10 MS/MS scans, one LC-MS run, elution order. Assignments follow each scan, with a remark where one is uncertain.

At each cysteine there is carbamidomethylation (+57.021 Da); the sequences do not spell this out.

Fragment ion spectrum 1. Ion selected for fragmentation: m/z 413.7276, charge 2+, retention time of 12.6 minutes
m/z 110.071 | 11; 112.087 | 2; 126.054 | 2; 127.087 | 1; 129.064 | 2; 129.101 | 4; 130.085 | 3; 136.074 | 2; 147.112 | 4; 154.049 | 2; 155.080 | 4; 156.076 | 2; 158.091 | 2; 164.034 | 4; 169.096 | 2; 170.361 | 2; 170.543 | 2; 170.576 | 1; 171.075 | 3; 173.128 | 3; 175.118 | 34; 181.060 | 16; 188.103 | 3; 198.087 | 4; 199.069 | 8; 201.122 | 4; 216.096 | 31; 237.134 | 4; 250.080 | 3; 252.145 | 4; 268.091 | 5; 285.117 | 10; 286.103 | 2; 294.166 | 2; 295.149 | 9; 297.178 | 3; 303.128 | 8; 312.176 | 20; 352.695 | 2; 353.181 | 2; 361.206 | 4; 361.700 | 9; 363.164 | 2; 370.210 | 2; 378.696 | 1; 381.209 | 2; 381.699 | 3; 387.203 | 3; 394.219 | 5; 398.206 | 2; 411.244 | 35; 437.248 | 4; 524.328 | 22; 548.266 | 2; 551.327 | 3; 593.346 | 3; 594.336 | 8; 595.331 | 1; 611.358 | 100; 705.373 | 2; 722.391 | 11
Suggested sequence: no peptide assigned

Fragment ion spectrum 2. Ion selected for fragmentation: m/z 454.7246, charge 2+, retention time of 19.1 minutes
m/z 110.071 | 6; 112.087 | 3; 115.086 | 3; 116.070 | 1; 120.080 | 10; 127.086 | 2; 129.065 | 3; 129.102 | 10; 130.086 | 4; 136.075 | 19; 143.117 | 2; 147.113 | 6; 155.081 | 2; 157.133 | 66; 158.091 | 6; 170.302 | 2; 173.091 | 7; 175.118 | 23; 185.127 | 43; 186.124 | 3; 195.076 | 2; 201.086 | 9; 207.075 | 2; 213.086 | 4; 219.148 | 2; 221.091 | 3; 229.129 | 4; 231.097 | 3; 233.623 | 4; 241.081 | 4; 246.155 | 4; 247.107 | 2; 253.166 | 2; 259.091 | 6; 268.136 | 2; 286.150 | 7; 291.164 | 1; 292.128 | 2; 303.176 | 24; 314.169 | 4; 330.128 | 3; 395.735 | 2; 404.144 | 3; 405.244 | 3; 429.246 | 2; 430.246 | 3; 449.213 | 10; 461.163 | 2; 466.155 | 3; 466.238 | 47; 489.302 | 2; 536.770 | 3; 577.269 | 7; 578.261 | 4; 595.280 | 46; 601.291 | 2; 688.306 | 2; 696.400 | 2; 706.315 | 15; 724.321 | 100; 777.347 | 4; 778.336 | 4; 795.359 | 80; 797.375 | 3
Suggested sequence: LAEEYGAR
Estimated confidence: 99%
Other candidates: none
Precursor error: -5.8 ppm
Ions assigned:
m/z 110.071 | 6 ?; 112.087 | 3 imm. R-NH3; 115.086 | 3 ?; 116.070 | 1 ?; 120.080 | 10 ?; 127.086 | 2 ?; 129.065 | 3 int GA; 129.102 | 10 ?; 130.086 | 4 ?; 136.075 | 19 imm. Y; 143.117 | 2 ?; 147.113 | 6 ?; 155.081 | 2 ?; 157.133 | 66 a2+; 158.091 | 6 y1-NH3+; 170.302 | 2 ?; 173.091 | 7 int AE-CO; 175.118 | 23 y1+; 185.127 | 43 b2+; 186.124 | 3 ?; 195.076 | 2 ?; 201.086 | 9 int AE; 207.075 | 2 ?; 213.086 | 4 ?; 219.148 | 2 ?; 221.091 | 3 int YG; 229.129 | 4 y2-NH3+; 231.097 | 3 int EE-CO; 233.623 | 4 y4++; 241.081 | 4 int EE-H2O; 246.155 | 4 y2+; 247.107 | 2 ?; 253.166 | 2 ?; 259.091 | 6 int EE; 268.136 | 2 ?; 286.150 | 7 y3-NH3+; 291.164 | 1 ?; 292.128 | 2 int YGA; 303.176 | 24 y3+; 314.169 | 4 b3+; 330.128 | 3 int AEE; 395.735 | 2 ?; 404.144 | 3 ?; 405.244 | 3 ?; 429.246 | 2 ?; 430.246 | 3 ?; 449.213 | 10 y4-NH3+; 461.163 | 2 ?; 466.155 | 3 ?; 466.238 | 47 y4+; 489.302 | 2 ?; 536.770 | 3 ?; 577.269 | 7 y5-H2O+; 578.261 | 4 ?; 595.280 | 46 y5+; 601.291 | 2 ?; 688.306 | 2 ?; 696.400 | 2 ?; 706.315 | 15 y6-H2O+; 724.321 | 100 y6+; 777.347 | 4 y7-H2O+; 778.336 | 4 y7-NH3+; 795.359 | 80 y7+; 797.375 | 3 ?

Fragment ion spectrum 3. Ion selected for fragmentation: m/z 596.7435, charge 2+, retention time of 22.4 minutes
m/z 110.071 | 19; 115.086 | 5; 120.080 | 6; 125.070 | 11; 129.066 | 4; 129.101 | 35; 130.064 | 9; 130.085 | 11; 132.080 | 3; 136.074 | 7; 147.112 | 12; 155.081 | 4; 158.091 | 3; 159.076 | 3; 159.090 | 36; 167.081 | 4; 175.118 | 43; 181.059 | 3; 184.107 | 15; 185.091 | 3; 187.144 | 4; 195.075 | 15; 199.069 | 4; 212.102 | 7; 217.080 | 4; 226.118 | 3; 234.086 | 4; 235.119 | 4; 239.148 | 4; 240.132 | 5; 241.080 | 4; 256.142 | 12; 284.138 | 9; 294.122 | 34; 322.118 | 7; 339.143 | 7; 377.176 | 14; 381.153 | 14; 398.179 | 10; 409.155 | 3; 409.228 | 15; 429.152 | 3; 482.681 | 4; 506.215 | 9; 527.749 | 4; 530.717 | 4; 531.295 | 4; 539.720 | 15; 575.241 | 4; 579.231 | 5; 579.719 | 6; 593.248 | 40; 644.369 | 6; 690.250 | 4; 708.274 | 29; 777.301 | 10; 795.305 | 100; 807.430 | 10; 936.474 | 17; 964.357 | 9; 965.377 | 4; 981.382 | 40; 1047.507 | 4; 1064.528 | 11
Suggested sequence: NPWSDSESDR
Estimated confidence: 99%
Other candidates: none
Precursor error: -5.7 ppm
Ions assigned:
m/z 110.071 | 19 ?; 115.086 | 5 ?; 120.080 | 6 ?; 125.070 | 11 ?; 129.066 | 4 ?; 129.101 | 35 ?; 130.064 | 9 ?; 130.085 | 11 ?; 132.080 | 3 ?; 136.074 | 7 ?; 147.112 | 12 ?; 155.081 | 4 ?; 158.091 | 3 y1-NH3+; 159.076 | 3 ?; 159.090 | 36 imm. W; 167.081 | 4 ?; 175.118 | 43 y1+; 181.059 | 3 ?; 184.107 | 15 a2+; 185.091 | 3 ?; 187.144 | 4 ?; 195.075 | 15 b2-NH3+; 199.069 | 4 int SE-H2O; 212.102 | 7 b2+; 217.080 | 4 int SE; 226.118 | 3 ?; 234.086 | 4 ?; 235.119 | 4 ?; 239.148 | 4 ?; 240.132 | 5 ?; 241.080 | 4 ?; 256.142 | 12 int PW-CO; 284.138 | 9 int PW; 294.122 | 34 ?; 322.118 | 7 ?; 339.143 | 7 ?; 377.176 | 14 y3+; 381.153 | 14 b3-NH3+; 398.179 | 10 b3+; 409.155 | 3 ?; 409.228 | 15 ?; 429.152 | 3 ?; 482.681 | 4 y8-NH3++; 506.215 | 9 y4+; 527.749 | 4 ?; 530.717 | 4 y9-H2O++; 531.295 | 4 ?; 539.720 | 15 y9++; 575.241 | 4 y5-H2O+; 579.231 | 5 ?; 579.719 | 6 ?; 593.248 | 40 y5+; 644.369 | 6 ?; 690.250 | 4 ?; 708.274 | 29 y6+; 777.301 | 10 y7-H2O+; 795.305 | 100 y7+; 807.430 | 10 ?; 936.474 | 17 ?; 964.357 | 9 y8-NH3+; 965.377 | 4 ?; 981.382 | 40 y8+; 1047.507 | 4 ?; 1064.528 | 11 ?

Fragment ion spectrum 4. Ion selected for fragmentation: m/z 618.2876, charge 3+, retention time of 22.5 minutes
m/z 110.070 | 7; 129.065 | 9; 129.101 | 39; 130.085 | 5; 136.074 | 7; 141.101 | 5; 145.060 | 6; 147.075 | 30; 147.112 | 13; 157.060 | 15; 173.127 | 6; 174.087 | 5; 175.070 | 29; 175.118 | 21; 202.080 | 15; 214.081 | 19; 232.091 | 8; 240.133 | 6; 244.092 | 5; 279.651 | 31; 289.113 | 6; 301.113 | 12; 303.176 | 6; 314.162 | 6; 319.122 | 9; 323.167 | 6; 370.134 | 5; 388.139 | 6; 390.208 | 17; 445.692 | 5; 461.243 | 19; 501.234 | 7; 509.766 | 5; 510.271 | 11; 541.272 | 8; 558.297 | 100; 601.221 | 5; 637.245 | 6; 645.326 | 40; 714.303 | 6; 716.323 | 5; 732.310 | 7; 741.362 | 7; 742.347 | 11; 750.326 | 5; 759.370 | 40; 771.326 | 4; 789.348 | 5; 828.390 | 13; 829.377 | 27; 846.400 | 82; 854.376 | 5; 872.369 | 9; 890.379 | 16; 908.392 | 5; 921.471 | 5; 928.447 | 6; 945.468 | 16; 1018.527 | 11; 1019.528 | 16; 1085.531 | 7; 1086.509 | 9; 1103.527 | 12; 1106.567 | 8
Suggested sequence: SSGSSSSGLGTVSNSPASQR
Estimated confidence: 99%
Other candidates: none
Precursor error: -8.0 ppm
Ions assigned:
m/z 110.070 | 7 ?; 129.065 | 9 ?; 129.101 | 39 ?; 130.085 | 5 ?; 136.074 | 7 ?; 141.101 | 5 ?; 145.060 | 6 int SG; 147.075 | 30 a2+; 147.112 | 13 ?; 157.060 | 15 b2-H2O+; 173.127 | 6 ?; 174.087 | 5 int SN-CO; 175.070 | 29 b2+; 175.118 | 21 y1+; 202.080 | 15 int SN; 214.081 | 19 b3-H2O+; 232.091 | 8 b3+; 240.133 | 6 ?; 244.092 | 5 ?; 279.651 | 31 y5++; 289.113 | 6 int SNS; 301.113 | 12 b4-H2O+; 303.176 | 6 y2+; 314.162 | 6 y6-H2O++; 319.122 | 9 b4+; 323.167 | 6 y6++; 370.134 | 5 ?; 388.139 | 6 b5-H2O+; 390.208 | 17 y3+; 445.692 | 5 ?; 461.243 | 19 y4+; 501.234 | 7 ?; 509.766 | 5 ?; 510.271 | 11 ?; 541.272 | 8 y5-NH3+; 558.297 | 100 y5+; 601.221 | 5 ?; 637.245 | 6 ?; 645.326 | 40 y6+; 714.303 | 6 ?; 716.323 | 5 ?; 732.310 | 7 b9-H2O+; 741.362 | 7 y7-H2O+; 742.347 | 11 y7-NH3+; 750.326 | 5 b9+; 759.370 | 40 y7+; 771.326 | 4 ?; 789.348 | 5 ?; 828.390 | 13 y8-H2O+; 829.377 | 27 y8-NH3+; 846.400 | 82 y8+; 854.376 | 5 ?; 872.369 | 9 ?; 890.379 | 16 b11-H2O+; 908.392 | 5 b11+; 921.471 | 5 ?; 928.447 | 6 y9-NH3+; 945.468 | 16 y9+; 1018.527 | 11 ?; 1019.528 | 16 ?; 1085.531 | 7 y11-H2O+; 1086.509 | 9 y11-NH3+; 1103.527 | 12 y11+; 1106.567 | 8 ?

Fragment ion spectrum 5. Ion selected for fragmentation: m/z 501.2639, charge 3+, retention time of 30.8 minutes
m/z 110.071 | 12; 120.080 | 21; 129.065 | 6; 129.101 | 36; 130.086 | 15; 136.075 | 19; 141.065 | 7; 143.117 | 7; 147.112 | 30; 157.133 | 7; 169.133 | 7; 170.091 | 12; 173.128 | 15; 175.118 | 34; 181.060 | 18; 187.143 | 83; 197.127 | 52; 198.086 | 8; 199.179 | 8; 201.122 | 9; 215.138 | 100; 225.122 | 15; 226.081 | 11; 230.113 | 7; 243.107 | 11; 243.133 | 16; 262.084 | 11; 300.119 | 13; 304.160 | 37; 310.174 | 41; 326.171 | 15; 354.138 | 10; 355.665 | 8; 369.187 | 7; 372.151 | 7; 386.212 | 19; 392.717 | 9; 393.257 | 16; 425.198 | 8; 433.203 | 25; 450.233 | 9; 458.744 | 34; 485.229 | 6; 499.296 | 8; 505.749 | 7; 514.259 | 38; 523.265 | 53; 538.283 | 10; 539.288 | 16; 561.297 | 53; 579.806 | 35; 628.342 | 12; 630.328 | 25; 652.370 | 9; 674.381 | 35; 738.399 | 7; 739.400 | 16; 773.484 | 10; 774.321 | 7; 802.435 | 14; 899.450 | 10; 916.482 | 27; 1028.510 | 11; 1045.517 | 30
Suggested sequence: ELTLENQIKEER
Estimated confidence: 99%
Other candidates: none
Precursor error: -5.7 ppm
Ions assigned:
m/z 110.071 | 12 ?; 120.080 | 21 ?; 129.065 | 6 ?; 129.101 | 36 ?; 130.086 | 15 ?; 136.075 | 19 ?; 141.065 | 7 ?; 143.117 | 7 ?; 147.112 | 30 ?; 157.133 | 7 ?; 169.133 | 7 ?; 170.091 | 12 ?; 173.128 | 15 ?; 175.118 | 34 y1+; 181.060 | 18 ?; 187.143 | 83 ?; 197.127 | 52 ?; 198.086 | 8 ?; 199.179 | 8 ?; 201.122 | 9 ?; 215.138 | 100 a2+; 225.122 | 15 b2-H2O+; 226.081 | 11 ?; 230.113 | 7 ?; 243.107 | 11 int NQ; 243.133 | 16 b2+; 262.084 | 11 ?; 300.119 | 13 ?; 304.160 | 37 y2+; 310.174 | 41 ?; 326.171 | 15 b3-H2O+; 354.138 | 10 int ENQ-H2O; 355.665 | 8 ?; 369.187 | 7 ?; 372.151 | 7 int ENQ; 386.212 | 19 ?; 392.717 | 9 y6-H2O++; 393.257 | 16 ?; 425.198 | 8 ?; 433.203 | 25 y3+; 450.233 | 9 y7-NH3++; 458.744 | 34 y7++; 485.229 | 6 ?; 499.296 | 8 ?; 505.749 | 7 ?; 514.259 | 38 y8-H2O++; 523.265 | 53 y8++; 538.283 | 10 ?; 539.288 | 16 ?; 561.297 | 53 y4+; 579.806 | 35 y9++; 628.342 | 12 ?; 630.328 | 25 y10++; 652.370 | 9 ?; 674.381 | 35 y5+; 738.399 | 7 ?; 739.400 | 16 ?; 773.484 | 10 ?; 774.321 | 7 ?; 802.435 | 14 y6+; 899.450 | 10 y7-NH3+; 916.482 | 27 y7+; 1028.510 | 11 ?; 1045.517 | 30 y8+

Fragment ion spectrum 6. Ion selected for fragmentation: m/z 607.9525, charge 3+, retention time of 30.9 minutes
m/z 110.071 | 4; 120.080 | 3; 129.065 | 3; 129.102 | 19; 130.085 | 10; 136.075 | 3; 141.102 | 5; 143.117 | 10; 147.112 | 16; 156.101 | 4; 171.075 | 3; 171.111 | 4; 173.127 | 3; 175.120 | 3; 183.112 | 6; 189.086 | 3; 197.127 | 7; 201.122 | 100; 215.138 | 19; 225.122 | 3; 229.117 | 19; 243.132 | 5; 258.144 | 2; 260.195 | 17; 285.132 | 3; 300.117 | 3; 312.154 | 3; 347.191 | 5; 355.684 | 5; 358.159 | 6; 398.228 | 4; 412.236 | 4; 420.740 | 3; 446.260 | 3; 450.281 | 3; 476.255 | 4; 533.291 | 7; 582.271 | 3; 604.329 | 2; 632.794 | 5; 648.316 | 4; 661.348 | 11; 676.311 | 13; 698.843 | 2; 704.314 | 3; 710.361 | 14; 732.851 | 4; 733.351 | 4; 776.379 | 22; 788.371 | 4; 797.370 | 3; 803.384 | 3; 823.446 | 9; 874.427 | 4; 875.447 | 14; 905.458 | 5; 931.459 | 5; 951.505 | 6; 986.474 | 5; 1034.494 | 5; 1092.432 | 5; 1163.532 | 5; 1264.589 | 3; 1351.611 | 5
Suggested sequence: DIEISTEEEKDTGDLK
Estimated confidence: 99%
Other candidates: none
Precursor error: -9.4 ppm
Ions assigned:
m/z 110.071 | 4 ?; 120.080 | 3 ?; 129.065 | 3 ?; 129.102 | 19 y1-H2O+; 130.085 | 10 y1-NH3+; 136.075 | 3 ?; 141.102 | 5 ?; 143.117 | 10 ?; 147.112 | 16 y1+; 156.101 | 4 ?; 171.075 | 3 int ST-H2O; 171.111 | 4 ?; 173.127 | 3 ?; 175.120 | 3 ?; 183.112 | 6 ?; 189.086 | 3 int ST; 197.127 | 7 ?; 201.122 | 100 a2+; 215.138 | 19 int IE-CO; 225.122 | 3 int IE-H2O; 229.117 | 19 b2+; 243.132 | 5 int IE; 258.144 | 2 y5-H2O++; 260.195 | 17 y2+; 285.132 | 3 ?; 300.117 | 3 ?; 312.154 | 3 ?; 347.191 | 5 ?; 355.684 | 5 ?; 358.159 | 6 b3+; 398.228 | 4 ?; 412.236 | 4 ?; 420.740 | 3 ?; 446.260 | 3 ?; 450.281 | 3 ?; 476.255 | 4 ?; 533.291 | 7 y5+; 582.271 | 3 y10++; 604.329 | 2 ?; 632.794 | 5 y11++; 648.316 | 4 y6+; 661.348 | 11 ?; 676.311 | 13 y12++; 698.843 | 2 ?; 704.314 | 3 ?; 710.361 | 14 ?; 732.851 | 4 y13++; 733.351 | 4 y13++ M+1; 776.379 | 22 ?; 788.371 | 4 ?; 797.370 | 3 y14++; 803.384 | 3 ?; 823.446 | 9 ?; 874.427 | 4 ?; 875.447 | 14 ?; 905.458 | 5 y8+; 931.459 | 5 ?; 951.505 | 6 ?; 986.474 | 5 ?; 1034.494 | 5 y9+; 1092.432 | 5 ?; 1163.532 | 5 y10+; 1264.589 | 3 y11+; 1351.611 | 5 y12+

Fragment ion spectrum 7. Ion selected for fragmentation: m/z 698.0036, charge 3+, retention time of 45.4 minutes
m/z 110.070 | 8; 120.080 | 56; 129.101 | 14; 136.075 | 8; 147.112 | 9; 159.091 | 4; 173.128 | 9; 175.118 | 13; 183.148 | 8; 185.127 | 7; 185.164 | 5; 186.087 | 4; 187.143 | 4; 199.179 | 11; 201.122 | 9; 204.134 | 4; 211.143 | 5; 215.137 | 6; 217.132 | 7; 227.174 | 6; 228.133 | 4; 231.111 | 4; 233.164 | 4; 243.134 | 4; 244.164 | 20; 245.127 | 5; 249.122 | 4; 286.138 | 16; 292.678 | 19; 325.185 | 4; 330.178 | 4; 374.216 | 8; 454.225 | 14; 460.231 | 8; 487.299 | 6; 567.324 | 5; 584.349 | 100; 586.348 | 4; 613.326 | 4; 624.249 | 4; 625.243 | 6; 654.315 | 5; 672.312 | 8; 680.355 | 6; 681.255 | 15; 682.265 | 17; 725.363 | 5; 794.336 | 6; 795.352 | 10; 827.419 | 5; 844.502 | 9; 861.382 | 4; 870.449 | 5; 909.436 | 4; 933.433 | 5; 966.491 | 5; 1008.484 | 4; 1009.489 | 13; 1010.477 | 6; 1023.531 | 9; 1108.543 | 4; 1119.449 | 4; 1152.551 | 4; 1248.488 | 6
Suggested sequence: LLSSESEDEEEFIPLAQR
Estimated confidence: 90%
Other candidates: none
Precursor error: -5.6 ppm
Ions assigned:
m/z 110.070 | 8 ?; 120.080 | 56 imm. F; 129.101 | 14 ?; 136.075 | 8 ?; 147.112 | 9 ?; 159.091 | 4 ?; 173.128 | 9 int LS-CO; 175.118 | 13 y1+; 183.148 | 8 int IP-CO; 185.127 | 7 int LA; 185.164 | 5 ?; 186.087 | 4 ?; 187.143 | 4 ?; 199.179 | 11 a2+; 201.122 | 9 int LS; 204.134 | 4 ?; 211.143 | 5 int IP; 215.137 | 6 ?; 217.132 | 7 ?; 227.174 | 6 b2+; 228.133 | 4 ?; 231.111 | 4 ?; 233.164 | 4 ?; 243.134 | 4 ?; 244.164 | 20 ?; 245.127 | 5 ?; 249.122 | 4 ?; 286.138 | 16 ?; 292.678 | 19 y5++; 325.185 | 4 ?; 330.178 | 4 ?; 374.216 | 8 y3+; 454.225 | 14 ?; 460.231 | 8 ?; 487.299 | 6 y4+; 567.324 | 5 y5-NH3+; 584.349 | 100 y5+; 586.348 | 4 ?; 613.326 | 4 ?; 624.249 | 4 ?; 625.243 | 6 ?; 654.315 | 5 ?; 672.312 | 8 ?; 680.355 | 6 ?; 681.255 | 15 ?; 682.265 | 17 ?; 725.363 | 5 ?; 794.336 | 6 ?; 795.352 | 10 ?; 827.419 | 5 ?; 844.502 | 9 y7+; 861.382 | 4 b8+; 870.449 | 5 ?; 909.436 | 4 ?; 933.433 | 5 y16++; 966.491 | 5 ?; 1008.484 | 4 ?; 1009.489 | 13 ?; 1010.477 | 6 ?; 1023.531 | 9 ?; 1108.543 | 4 ?; 1119.449 | 4 b10+; 1152.551 | 4 ?; 1248.488 | 6 b11+

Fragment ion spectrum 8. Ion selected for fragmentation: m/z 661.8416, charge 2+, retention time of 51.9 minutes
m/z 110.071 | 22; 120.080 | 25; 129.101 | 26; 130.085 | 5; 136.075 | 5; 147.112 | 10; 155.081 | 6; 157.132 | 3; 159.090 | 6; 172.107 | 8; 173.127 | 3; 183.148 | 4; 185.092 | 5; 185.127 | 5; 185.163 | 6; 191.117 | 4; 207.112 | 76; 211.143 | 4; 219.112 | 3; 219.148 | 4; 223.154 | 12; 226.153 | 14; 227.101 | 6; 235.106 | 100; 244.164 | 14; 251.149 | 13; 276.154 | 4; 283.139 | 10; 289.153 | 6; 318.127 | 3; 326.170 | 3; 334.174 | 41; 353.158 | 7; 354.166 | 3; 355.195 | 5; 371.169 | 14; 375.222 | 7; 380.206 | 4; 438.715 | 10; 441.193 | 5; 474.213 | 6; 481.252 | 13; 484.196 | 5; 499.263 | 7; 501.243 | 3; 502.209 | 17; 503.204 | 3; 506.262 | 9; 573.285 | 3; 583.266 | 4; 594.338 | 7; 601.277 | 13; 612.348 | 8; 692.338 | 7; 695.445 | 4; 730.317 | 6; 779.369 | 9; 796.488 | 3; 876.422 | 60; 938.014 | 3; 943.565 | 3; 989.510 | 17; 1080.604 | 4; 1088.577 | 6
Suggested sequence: SFVLPSWMVEK
Estimated confidence: 99%
Other candidates: none
Precursor error: -4.1 ppm
Ions assigned:
m/z 110.071 | 22 ?; 120.080 | 25 imm. F; 129.101 | 26 y1-H2O+; 130.085 | 5 y1-NH3+; 136.075 | 5 ?; 147.112 | 10 y1+; 155.081 | 6 ?; 157.132 | 3 ?; 159.090 | 6 imm. W; 172.107 | 8 ?; 173.127 | 3 ?; 183.148 | 4 int LP-CO; 185.092 | 5 int PS; 185.127 | 5 ?; 185.163 | 6 ?; 191.117 | 4 ?; 207.112 | 76 a2+; 211.143 | 4 int LP; 219.112 | 3 ?; 219.148 | 4 ?; 223.154 | 12 ?; 226.153 | 14 ?; 227.101 | 6 ?; 235.106 | 100 b2+; 244.164 | 14 ?; 251.149 | 13 ?; 276.154 | 4 y2+; 283.139 | 10 ?; 289.153 | 6 ?; 318.127 | 3 int WM; 326.170 | 3 ?; 334.174 | 41 b3+; 353.158 | 7 int PSW-H2O; 354.166 | 3 ?; 355.195 | 5 ?; 371.169 | 14 int PSW; 375.222 | 7 y3+; 380.206 | 4 ?; 438.715 | 10 y7++; 441.193 | 5 ?; 474.213 | 6 ?; 481.252 | 13 ?; 484.196 | 5 ?; 499.263 | 7 ?; 501.243 | 3 ?; 502.209 | 17 int PSWM; 503.204 | 3 ?; 506.262 | 9 y4+; 573.285 | 3 ?; 583.266 | 4 ?; 594.338 | 7 ?; 601.277 | 13 int PSWMV; 612.348 | 8 ?; 692.338 | 7 y5+; 695.445 | 4 ?; 730.317 | 6 int PSWMVE; 779.369 | 9 y6+; 796.488 | 3 ?; 876.422 | 60 y7+; 938.014 | 3 ?; 943.565 | 3 ?; 989.510 | 17 y8+; 1080.604 | 4 ?; 1088.577 | 6 y9+

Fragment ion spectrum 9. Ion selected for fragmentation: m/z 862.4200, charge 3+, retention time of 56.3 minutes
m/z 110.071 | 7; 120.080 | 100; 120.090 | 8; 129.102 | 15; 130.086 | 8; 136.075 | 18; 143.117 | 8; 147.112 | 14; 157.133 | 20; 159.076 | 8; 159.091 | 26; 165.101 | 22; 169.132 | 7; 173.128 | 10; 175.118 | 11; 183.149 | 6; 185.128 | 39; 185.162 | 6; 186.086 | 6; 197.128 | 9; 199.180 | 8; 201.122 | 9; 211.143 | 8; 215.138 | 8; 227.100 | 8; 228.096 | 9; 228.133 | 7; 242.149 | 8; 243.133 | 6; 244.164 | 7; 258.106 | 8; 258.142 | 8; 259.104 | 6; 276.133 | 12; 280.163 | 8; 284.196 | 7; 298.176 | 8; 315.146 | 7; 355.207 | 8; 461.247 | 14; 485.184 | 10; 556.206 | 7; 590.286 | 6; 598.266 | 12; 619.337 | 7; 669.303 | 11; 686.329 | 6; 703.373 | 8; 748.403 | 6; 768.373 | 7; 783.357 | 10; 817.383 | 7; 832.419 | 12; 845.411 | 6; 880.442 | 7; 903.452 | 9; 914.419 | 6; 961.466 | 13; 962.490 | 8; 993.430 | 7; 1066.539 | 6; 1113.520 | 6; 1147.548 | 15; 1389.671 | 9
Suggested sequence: ALVPEEEIANMLQWEELEWQK
Estimated confidence: 99%
Other candidates: none
Precursor error: -5.3 ppm
Ions assigned:
m/z 110.071 | 7 ?; 120.080 | 100 ?; 120.090 | 8 ?; 129.102 | 15 y1-H2O+; 130.086 | 8 y1-NH3+; 136.075 | 18 ?; 143.117 | 8 ?; 147.112 | 14 y1+; 157.133 | 20 a2+; 159.076 | 8 ?; 159.091 | 26 imm. W; 165.101 | 22 ?; 169.132 | 7 ?; 173.128 | 10 ?; 175.118 | 11 ?; 183.149 | 6 ?; 185.128 | 39 b2+; 185.162 | 6 ?; 186.086 | 6 ?; 197.128 | 9 ?; 199.180 | 8 ?; 201.122 | 9 ?; 211.143 | 8 ?; 215.138 | 8 ?; 227.100 | 8 ?; 228.096 | 9 ?; 228.133 | 7 ?; 242.149 | 8 ?; 243.133 | 6 ?; 244.164 | 7 ?; 258.106 | 8 ?; 258.142 | 8 y2-NH3+; 259.104 | 6 ?; 276.133 | 12 ?; 280.163 | 8 ?; 284.196 | 7 b3+; 298.176 | 8 ?; 315.146 | 7 ?; 355.207 | 8 ?; 461.247 | 14 y3+; 485.184 | 10 int PEEE; 556.206 | 7 ?; 590.286 | 6 y4+; 598.266 | 12 int PEEEI; 619.337 | 7 ?; 669.303 | 11 int PEEEIA; 686.329 | 6 y10-NH3++; 703.373 | 8 y5+; 748.403 | 6 ?; 768.373 | 7 b7+; 783.357 | 10 ?; 817.383 | 7 y12++; 832.419 | 12 y6+; 845.411 | 6 ?; 880.442 | 7 ?; 903.452 | 9 ?; 914.419 | 6 ?; 961.466 | 13 y7+; 962.490 | 8 ?; 993.430 | 7 ?; 1066.539 | 6 b10+; 1113.520 | 6 ?; 1147.548 | 15 y8+; 1389.671 | 9 ?

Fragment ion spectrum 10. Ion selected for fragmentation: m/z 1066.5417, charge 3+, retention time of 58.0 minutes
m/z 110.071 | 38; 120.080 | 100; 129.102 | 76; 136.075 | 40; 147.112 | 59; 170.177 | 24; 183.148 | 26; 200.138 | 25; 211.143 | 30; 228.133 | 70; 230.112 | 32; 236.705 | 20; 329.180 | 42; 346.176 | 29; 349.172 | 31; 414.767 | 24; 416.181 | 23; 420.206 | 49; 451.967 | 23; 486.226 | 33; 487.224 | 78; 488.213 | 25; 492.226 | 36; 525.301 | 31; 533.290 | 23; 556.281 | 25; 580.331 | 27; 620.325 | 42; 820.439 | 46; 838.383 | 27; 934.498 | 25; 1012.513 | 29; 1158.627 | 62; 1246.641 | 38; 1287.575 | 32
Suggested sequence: NLTPVLDNLVQMIQDEESPLQSLSLADSK
Estimated confidence: 90%
Other candidates: none
Precursor error: -4.4 ppm
Ions assigned:
m/z 110.071 | 38 ?; 120.080 | 100 ?; 129.102 | 76 y1-H2O+; 136.075 | 40 ?; 147.112 | 59 y1+; 170.177 | 24 ?; 183.148 | 26 ?; 200.138 | 25 a2+; 211.143 | 30 ?; 228.133 | 70 b2+; 230.112 | 32 ?; 236.705 | 20 ?; 329.180 | 42 b3+; 346.176 | 29 ?; 349.172 | 31 y3+; 414.767 | 24 ?; 416.181 | 23 ?; 420.206 | 49 y4+; 451.967 | 23 ?; 486.226 | 33 ?; 487.224 | 78 ?; 488.213 | 25 int MIQD; 492.226 | 36 ?; 525.301 | 31 b5+; 533.290 | 23 y5+; 556.281 | 25 ?; 580.331 | 27 ?; 620.325 | 42 y6+; 820.439 | 46 y8+; 838.383 | 27 ?; 934.498 | 25 ?; 1012.513 | 29 ?; 1158.627 | 62 y11+; 1246.641 | 38 ?; 1287.575 | 32 ?

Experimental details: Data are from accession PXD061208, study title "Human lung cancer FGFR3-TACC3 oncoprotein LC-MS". Sample species: Homo sapiens. Recorded for this sample: strain: A549; material: cell lysate immunoprecipitate; extract: anti-FLAG immunoprecipitation. Digest: trypsin. Instrument: Orbitrap Exploris 480, HCD.